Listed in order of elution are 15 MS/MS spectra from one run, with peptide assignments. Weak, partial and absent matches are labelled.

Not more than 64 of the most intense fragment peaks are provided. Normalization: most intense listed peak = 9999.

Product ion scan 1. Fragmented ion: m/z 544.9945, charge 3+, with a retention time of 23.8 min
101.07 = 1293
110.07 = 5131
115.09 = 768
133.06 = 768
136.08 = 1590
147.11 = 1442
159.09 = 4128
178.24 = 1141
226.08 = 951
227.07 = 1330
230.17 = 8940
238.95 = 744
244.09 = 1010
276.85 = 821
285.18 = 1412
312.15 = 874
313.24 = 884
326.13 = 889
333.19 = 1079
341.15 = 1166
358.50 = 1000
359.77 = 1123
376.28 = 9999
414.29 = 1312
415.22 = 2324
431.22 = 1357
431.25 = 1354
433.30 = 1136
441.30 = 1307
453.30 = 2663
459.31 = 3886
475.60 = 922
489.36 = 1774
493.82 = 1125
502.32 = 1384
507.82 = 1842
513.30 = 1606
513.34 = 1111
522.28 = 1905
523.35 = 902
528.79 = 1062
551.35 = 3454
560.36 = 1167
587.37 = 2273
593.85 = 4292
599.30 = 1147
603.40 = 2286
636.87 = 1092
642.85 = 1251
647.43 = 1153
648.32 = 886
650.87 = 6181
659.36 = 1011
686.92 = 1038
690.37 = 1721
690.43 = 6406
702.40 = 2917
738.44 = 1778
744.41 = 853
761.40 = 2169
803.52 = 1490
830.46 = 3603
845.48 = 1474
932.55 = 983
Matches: {"K[+229.1629]TQDQISNIK[+229.1629]": "99%"}
Ion assignments:
376.28: y1
489.36: y2
603.40: y3
690.43: y4
803.52: y5
459.31: b2
587.37: b3
702.40: b4
830.46: b5
441.30: b2-H2O
285.18: b3-H2O++
101.07: Imm-Q
230.17: cleaved tag

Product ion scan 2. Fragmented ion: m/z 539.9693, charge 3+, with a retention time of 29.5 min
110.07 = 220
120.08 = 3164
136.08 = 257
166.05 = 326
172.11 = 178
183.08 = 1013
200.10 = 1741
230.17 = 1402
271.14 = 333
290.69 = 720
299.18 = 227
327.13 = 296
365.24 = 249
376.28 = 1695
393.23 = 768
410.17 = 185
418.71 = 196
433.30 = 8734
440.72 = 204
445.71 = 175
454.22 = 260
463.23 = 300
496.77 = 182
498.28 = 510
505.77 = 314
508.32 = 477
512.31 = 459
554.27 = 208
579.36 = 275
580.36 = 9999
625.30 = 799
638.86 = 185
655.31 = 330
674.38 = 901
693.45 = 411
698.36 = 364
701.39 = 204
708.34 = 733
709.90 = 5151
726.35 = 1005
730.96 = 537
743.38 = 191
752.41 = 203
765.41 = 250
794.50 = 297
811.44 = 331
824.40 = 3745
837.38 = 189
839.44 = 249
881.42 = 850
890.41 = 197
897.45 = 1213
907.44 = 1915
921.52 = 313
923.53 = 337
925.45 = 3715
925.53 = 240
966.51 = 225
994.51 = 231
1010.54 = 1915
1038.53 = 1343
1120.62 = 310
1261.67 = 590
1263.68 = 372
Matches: {"AQAARPGGDTIFGK[+229.1629]": "99%"}
Ion assignments:
376.28: y1
433.30: y2
580.36: y3
290.69: y3++
693.45: y4
794.50: y5
1120.62: y9
638.86: y10++
674.38: y11++
709.90: y12++
200.10: b2
271.14: b3
498.28: b5
824.40: b9
925.45: b10
463.23: b10++
1038.53: b11
701.39: y12-NH3++
765.41: y13-NH3++
183.08: b2-NH3
907.44: b10-H2O
454.22: b10-H2O++
172.11: a2
897.45: a10
1010.54: a11
299.18: int(AAR)
327.13: int(PGGD)
120.08: Imm-F
230.17: cleaved tag

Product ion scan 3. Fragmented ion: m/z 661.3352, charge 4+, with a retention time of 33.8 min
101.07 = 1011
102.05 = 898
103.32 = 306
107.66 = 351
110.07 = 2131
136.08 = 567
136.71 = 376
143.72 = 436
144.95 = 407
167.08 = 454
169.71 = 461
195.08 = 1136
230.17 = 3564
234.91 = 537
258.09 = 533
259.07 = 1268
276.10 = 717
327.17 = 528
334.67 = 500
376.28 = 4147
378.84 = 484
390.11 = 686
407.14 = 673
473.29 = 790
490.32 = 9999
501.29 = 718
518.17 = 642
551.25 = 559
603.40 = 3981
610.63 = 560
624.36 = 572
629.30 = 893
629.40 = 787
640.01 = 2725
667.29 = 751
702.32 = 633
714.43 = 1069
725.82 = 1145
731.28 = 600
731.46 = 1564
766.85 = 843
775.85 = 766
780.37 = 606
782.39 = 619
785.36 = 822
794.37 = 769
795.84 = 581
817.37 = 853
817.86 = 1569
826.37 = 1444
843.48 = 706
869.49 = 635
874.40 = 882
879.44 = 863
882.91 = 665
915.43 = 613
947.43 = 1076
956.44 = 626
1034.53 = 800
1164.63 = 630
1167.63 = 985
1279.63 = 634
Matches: {"QM[+15.9949]MQVDEHARPQTTLEQLNK[+229.1629]": "90%"}
Ion assignments:
376.28: y1
490.32: y2
603.40: y3
731.46: y4
276.10: b2
407.14: b3
956.44: b16++
473.29: y2-NH3
714.43: y4-NH3
843.48: y5-NH3
258.09: b2-H2O
259.07: b2-NH3
390.11: b3-NH3
518.17: b4-NH3
725.82: b12-NH3++
775.85: b13-H2O++
826.37: b14-H2O++
882.91: b15-H2O++
947.43: b16-H2O++
101.07: a1
327.17: int(PQT)
102.05: Imm-E
110.07: Imm-H
230.17: cleaved tag

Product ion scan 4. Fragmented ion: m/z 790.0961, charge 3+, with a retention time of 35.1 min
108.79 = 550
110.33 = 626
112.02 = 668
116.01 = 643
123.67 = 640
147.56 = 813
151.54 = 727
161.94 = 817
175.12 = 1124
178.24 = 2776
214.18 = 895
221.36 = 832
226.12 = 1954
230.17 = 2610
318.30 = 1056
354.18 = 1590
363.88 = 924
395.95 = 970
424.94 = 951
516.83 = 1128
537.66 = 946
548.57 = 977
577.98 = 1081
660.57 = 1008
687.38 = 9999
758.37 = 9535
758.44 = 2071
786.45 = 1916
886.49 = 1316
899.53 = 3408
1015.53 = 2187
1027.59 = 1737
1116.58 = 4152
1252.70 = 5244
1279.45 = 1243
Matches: {"K[+229.1629]ANNTQETPQQLVPSVASAR": "80%", "[+229.1629]-KANNTQETPQQLVPSVASAR": "5%"}
Too few site-determining ions to place the modification firmly.
Ion assignments for the first candidate:
175.12: y1
687.38: y7
786.45: y8
899.53: y9
1027.59: y10
1252.70: y12
758.44: b5
886.49: b6
1015.53: b7
1116.58: b8
226.12: int(PQ)
354.18: int(PQQ)
230.17: cleaved tag

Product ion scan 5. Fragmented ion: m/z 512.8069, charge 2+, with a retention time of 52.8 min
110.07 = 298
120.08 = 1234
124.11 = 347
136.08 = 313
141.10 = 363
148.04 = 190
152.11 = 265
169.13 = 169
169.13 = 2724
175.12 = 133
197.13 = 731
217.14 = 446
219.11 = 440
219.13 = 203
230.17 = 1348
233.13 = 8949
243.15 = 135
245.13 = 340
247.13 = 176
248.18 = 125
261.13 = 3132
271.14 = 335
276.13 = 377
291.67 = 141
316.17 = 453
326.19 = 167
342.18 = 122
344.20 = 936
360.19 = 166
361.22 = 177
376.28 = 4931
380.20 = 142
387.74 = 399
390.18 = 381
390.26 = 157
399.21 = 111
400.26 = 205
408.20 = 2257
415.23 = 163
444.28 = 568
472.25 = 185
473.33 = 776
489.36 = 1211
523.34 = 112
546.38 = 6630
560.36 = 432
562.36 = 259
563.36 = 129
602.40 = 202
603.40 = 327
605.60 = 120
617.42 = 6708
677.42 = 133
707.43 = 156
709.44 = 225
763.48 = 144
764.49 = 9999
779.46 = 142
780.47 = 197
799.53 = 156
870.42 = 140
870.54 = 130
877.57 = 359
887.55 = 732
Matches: {"M[+15.9949]IFAGIK[+229.1629]": "99%"}
Ion assignments:
376.28: y1
489.36: y2
546.38: y3
617.42: y4
764.49: y5
877.57: y6
261.13: b2
408.20: b3
197.13: b2-CH4SO
344.20: b3-CH4SO
390.18: b3-H2O
415.23: b4-CH4SO
472.25: b5-CH4SO
233.13: a2
380.20: a3
219.11: int(FA)
276.13: int(FAG)
120.08: Imm-F
230.17: cleaved tag

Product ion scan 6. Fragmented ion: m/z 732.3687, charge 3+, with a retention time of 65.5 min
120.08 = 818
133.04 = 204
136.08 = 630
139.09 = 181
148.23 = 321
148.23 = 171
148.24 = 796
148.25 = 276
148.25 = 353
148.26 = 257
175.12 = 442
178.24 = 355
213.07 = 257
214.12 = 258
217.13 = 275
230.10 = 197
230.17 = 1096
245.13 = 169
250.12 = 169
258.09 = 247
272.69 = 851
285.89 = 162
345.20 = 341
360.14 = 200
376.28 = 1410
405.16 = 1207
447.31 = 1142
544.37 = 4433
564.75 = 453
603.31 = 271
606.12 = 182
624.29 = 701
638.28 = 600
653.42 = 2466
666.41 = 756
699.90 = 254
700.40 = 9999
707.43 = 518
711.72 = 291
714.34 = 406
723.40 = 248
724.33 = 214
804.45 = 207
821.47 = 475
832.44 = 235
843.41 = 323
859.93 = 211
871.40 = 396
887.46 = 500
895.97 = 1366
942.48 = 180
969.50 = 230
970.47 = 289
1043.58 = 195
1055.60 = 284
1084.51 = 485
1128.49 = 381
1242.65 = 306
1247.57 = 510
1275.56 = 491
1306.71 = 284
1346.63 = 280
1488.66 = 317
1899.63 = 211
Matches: {"C[+57.0215]PFPSRPDNGFVNYPAK[+229.1629]": "99%"}
Ion assignments:
376.28: y1
447.31: y2
544.37: y3
272.69: y3++
707.43: y4
821.47: y5
895.97: y14++
969.50: y15++
258.09: b2
405.16: b3
1128.49: b10
564.75: b10++
1275.56: b11
638.28: b11++
1488.66: b13
887.46: y14-NH3++
133.04: a1
230.10: a2
1247.57: a11
120.08: Imm-F
136.08: Imm-Y
230.17: cleaved tag

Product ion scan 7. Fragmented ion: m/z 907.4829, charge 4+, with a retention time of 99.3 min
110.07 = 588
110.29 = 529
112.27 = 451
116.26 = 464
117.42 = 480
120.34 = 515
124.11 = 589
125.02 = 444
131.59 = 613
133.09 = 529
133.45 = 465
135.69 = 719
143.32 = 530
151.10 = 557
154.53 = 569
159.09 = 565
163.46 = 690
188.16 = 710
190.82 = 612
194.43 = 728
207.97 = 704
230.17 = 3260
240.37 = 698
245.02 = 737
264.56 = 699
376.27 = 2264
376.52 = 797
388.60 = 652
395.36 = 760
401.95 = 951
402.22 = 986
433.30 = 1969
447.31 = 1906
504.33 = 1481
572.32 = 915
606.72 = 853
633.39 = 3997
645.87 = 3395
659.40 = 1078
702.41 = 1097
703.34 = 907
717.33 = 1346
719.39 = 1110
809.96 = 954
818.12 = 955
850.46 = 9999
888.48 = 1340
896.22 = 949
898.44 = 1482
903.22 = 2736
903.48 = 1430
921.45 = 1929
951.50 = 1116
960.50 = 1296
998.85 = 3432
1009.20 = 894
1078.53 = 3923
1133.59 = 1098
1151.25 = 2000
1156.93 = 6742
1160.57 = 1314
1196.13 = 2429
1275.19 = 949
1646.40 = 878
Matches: {"[+229.1629]-GDVAFVK[+229.1629]DQTVK[+229.1629]ENTGGN[+0.9840]NSEDWAK[+229.1629]": "55%", "[+229.1629]-GDVAFVK[+229.1629]DQTVK[+229.1629]EN[+0.9840]TGGNNSEDWAK[+229.1629]": "30%", "[+229.1629]-GDVAFVK[+229.1629]DQTVK[+229.1629]ENTGGNN[+0.9840]SEDWAK[+229.1629]": "5%"}
Too few site-determining ions to place the modification firmly.
Ion assignments for the first candidate:
376.27: y1
447.31: y2
633.39: y3
1078.53: y7
402.22: b2
572.32: b4
719.39: b5
645.87: b8++
809.96: b11++
659.40: b12+++
702.41: b13+++
1275.19: b18++
850.46: b18+++
888.48: b19+++
960.50: b21+++
998.85: b22+++
1160.57: y17-NH3++
903.22: prec-NH3++++
159.09: Imm-W
230.17: cleaved tag
903.48: prec-NH3++++ M+1

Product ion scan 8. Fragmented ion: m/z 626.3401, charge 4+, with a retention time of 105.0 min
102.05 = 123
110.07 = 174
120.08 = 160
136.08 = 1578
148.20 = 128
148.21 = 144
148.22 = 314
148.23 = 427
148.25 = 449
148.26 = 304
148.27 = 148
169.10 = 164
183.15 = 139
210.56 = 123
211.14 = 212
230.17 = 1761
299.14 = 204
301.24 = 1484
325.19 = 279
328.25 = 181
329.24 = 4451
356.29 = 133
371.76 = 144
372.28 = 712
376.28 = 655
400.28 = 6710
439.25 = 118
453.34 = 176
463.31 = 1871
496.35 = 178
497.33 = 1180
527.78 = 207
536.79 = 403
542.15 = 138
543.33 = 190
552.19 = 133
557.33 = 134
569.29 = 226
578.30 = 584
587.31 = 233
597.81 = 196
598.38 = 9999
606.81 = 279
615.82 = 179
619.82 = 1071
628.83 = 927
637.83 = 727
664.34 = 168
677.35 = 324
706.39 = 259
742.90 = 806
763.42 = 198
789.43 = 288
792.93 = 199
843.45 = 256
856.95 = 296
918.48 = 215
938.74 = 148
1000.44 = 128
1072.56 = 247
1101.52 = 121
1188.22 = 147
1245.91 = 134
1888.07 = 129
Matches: {"[+229.1629]-LEAYHTQTTPLVEYYSK[+229.1629] as its M+1 isotope": "99%"}
Ion assignments:
376.28: y1
463.31: y2
789.43: y4
918.48: y5
677.35: y15+++
543.33: b3
706.39: b4
843.45: b5
1072.56: b7
536.79: b7++
587.31: b8++
637.83: b9++
742.90: b11++
856.95: b13++
527.78: b7-H2O++
578.30: b8-H2O++
628.83: b9-H2O++
439.25: int(PLVE)
102.05: Imm-E
110.07: Imm-H
136.08: Imm-Y
230.17: cleaved tag

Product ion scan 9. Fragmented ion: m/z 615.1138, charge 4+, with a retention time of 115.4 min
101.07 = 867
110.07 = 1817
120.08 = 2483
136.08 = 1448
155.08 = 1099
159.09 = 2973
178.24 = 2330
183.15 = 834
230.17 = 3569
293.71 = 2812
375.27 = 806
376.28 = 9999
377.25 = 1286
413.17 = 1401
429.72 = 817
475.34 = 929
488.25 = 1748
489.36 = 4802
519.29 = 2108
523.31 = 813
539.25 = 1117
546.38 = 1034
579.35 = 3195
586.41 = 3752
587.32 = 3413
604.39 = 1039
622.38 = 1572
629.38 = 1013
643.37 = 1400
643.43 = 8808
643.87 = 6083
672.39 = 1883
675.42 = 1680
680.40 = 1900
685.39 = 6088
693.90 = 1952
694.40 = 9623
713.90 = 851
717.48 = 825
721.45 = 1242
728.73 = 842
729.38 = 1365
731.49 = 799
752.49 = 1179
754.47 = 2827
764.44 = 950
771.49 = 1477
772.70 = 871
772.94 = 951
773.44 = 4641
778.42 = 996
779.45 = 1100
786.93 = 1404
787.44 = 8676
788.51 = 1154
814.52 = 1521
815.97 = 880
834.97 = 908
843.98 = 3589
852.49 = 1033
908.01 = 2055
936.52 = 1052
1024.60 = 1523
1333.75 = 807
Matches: {"[+229.1629]-EEVVNK[+229.1629]ETWLQGPLK[+229.1629]": "99%"}
Ion assignments:
376.28: y1
489.36: y2
586.41: y3
293.71: y3++
643.43: y4
771.49: y5
488.25: b2
587.32: b3
579.35: b6++
643.87: b7++
694.40: b8++
787.44: b9++
843.98: b10++
908.01: b11++
936.52: b12++
754.47: y5-NH3
685.39: b8-H2O++
834.97: b10-H2O++
155.08: int(GP)
101.07: Imm-Q
159.09: Imm-W
230.17: cleaved tag

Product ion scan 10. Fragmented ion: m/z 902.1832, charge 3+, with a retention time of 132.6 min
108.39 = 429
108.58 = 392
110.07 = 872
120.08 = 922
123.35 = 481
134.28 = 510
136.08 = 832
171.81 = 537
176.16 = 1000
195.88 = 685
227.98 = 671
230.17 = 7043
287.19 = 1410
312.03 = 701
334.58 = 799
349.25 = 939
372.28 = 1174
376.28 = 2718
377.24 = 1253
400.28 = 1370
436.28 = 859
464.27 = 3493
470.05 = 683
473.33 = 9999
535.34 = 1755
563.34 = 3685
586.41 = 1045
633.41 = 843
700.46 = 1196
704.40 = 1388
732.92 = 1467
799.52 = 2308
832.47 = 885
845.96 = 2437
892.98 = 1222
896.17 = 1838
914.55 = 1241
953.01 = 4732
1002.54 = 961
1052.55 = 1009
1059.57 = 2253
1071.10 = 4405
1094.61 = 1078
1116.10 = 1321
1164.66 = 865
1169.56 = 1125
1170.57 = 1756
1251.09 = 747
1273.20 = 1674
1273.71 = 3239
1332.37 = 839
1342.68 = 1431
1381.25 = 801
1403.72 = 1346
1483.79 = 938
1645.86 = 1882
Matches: {"[+229.1629]-FSVPGFK[+229.1629]GEGPEVDVNLPK[+229.1629] as its M+1 isotope": "99%"}
Ion assignments:
376.28: y1
473.33: y2
586.41: y3
700.46: y4
799.52: y5
914.55: y6
1071.10: y16++
377.24: b1
464.27: b2
563.34: b3
704.40: b9++
732.92: b10++
845.96: b12++
953.01: b14++
1002.54: b15++
1059.57: b16++
1116.10: b17++
349.25: a1
436.28: a2
535.34: a3
896.17: prec-NH3+++
120.08: Imm-F
230.17: cleaved tag

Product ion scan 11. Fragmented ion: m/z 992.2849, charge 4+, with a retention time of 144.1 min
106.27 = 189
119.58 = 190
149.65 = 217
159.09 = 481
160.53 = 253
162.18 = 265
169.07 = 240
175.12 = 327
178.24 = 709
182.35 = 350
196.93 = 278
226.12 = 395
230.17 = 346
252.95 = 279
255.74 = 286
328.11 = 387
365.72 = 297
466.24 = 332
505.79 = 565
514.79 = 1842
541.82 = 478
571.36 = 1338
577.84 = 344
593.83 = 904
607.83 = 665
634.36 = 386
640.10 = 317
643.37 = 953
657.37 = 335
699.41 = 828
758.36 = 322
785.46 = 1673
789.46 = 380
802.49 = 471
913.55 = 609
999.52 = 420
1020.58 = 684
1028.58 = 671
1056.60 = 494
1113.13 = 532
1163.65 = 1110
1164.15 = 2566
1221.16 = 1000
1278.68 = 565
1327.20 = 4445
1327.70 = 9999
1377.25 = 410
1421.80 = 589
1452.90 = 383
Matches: {"LVEVDK[+229.1629]DWVPDDTNASLYVRPVIIGNEPSLGVAR": "90%"}
Ion assignments:
175.12: y1
699.41: y7
999.52: y10
789.46: y15++
1020.58: y19++
1113.13: y21++
1163.65: y22++
1221.16: y23++
1278.68: y24++
1327.20: y25++
913.55: b6
1028.58: b7
514.79: b7++
607.83: b8++
657.37: b9++
505.79: b7-H2O++
328.11: int(PDD)
159.09: Imm-W
230.17: cleaved tag
1164.15: y22++ M+1
1327.70: y25++ M+1

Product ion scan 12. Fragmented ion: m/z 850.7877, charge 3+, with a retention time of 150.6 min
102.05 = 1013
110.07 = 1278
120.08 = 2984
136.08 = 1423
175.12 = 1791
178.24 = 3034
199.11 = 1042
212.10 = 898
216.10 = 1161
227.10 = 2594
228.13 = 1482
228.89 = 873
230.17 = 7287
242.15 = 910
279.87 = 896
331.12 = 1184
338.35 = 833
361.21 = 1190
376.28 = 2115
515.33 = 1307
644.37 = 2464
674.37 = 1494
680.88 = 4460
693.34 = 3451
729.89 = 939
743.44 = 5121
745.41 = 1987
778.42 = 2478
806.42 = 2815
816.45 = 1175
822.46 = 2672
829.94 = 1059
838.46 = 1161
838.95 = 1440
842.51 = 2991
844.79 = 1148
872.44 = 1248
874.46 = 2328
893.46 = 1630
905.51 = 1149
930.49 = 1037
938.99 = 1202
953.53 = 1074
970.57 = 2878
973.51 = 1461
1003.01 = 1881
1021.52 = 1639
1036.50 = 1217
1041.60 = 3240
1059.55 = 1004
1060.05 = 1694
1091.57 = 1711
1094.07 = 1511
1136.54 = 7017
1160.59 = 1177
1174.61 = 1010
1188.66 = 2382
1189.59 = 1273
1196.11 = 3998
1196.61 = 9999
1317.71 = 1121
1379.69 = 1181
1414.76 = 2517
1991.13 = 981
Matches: {"[+229.1629]-MALEAEVSELRAELSSLQTSR as its M+1 isotope": "99%"}
Ion assignments:
175.12: y1
778.42: y7
1091.57: y10
680.88: y12++
838.46: y15++
1003.01: y18++
1059.55: y19++
361.21: b1
674.37: b4
745.41: b5
874.46: b6
973.51: b7
1189.59: b9
729.89: b11++
829.94: b13++
1094.07: b18++
844.79: prec-NH3+++
102.05: Imm-E
230.17: cleaved tag
1060.05: y19++ M+1

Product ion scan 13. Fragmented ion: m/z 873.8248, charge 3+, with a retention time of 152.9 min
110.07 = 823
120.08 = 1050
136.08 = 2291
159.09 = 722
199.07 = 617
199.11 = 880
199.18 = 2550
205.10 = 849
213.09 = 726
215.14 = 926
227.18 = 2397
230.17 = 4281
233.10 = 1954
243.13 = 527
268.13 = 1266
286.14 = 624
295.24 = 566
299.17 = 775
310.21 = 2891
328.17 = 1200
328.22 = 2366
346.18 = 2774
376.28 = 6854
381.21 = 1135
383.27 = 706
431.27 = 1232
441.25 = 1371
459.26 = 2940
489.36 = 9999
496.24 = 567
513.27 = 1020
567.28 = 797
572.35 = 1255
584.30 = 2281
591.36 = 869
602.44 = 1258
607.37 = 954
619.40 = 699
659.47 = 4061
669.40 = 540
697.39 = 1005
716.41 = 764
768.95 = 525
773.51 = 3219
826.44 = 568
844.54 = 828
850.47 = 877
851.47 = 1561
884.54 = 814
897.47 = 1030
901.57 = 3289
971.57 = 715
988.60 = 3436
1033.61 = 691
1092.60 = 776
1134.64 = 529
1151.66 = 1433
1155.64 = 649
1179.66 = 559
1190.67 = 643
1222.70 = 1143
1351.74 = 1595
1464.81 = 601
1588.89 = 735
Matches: {"IITMLPTSINAIEAYSGANGILK[+229.1629]": "99%"}
Ion assignments:
376.28: y1
489.36: y2
602.44: y3
659.47: y4
773.51: y5
844.54: y6
901.57: y7
988.60: y8
1151.66: y9
1222.70: y10
1351.74: y11
227.18: b2
328.22: b3
459.26: b4
572.35: b5
669.40: b6
1155.64: b11
884.54: y7-NH3
971.57: y8-NH3
1134.64: y9-NH3
310.21: b3-H2O
441.25: b4-H2O
199.18: a2
431.27: a4
199.11: int(PT)
205.10: int(TM-CO)
215.14: int(IT)
233.10: int(TM)
243.13: int(IE)
268.13: int(PTS-H2O)
286.14: int(PTS)
299.17: int(INA)
328.17: int(ITM-H2O)
346.18: int(ITM)
513.27: int(PTSIN)
584.30: int(PTSINA)
136.08: Imm-Y
230.17: cleaved tag

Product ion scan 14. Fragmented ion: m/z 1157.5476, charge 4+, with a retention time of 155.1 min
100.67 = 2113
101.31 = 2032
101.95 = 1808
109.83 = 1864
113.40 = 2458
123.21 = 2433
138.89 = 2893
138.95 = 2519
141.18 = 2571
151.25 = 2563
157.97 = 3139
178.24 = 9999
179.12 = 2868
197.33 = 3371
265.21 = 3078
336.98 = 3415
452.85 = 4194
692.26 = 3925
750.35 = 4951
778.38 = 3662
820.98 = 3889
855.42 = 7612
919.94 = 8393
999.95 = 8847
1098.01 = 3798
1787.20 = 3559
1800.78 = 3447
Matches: {"[+229.1629]-DK[+229.1629]C[+57.0215]PC[+57.0215]C[+57.0215]YGPLEC[+57.0215]PVFPTELAFALDTSEGVTQDTFSR as its M+1 isotope": "60%"}
Ion assignments:
750.35: b8++
855.42: b10++
919.94: b11++
999.95: b12++
1098.01: b14++

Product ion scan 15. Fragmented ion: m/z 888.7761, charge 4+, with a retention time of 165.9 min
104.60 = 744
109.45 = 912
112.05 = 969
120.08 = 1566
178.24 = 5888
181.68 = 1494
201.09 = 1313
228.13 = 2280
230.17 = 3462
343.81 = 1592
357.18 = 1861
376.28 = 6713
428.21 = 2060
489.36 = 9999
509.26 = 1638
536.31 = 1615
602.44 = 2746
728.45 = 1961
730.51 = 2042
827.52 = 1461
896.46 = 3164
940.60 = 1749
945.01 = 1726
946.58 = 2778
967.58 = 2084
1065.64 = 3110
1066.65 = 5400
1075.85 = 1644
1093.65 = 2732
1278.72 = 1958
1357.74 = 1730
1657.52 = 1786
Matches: {"NLEAIVQEIK[+229.1629]PTALIGVAAIGGAFSEQILK[+229.1629]": "90%"}
Ion assignments:
376.28: y1
489.36: y2
602.44: y3
730.51: y4
946.58: y6
1093.65: y7
1278.72: y10
228.13: b2
357.18: b3
428.21: b4
201.09: int(EA)
728.45: int(QEIK[+229.1629])
120.08: Imm-F
230.17: cleaved tag

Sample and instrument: The sample was taken from Felis catus. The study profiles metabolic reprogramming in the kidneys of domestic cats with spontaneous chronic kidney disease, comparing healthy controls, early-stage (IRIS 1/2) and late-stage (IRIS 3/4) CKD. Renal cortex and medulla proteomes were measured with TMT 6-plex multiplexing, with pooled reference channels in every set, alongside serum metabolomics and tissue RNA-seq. Sample details: material: kidney medulla. Protein digestion was performed with trypsin. MS used: Orbitrap Fusion Lumos.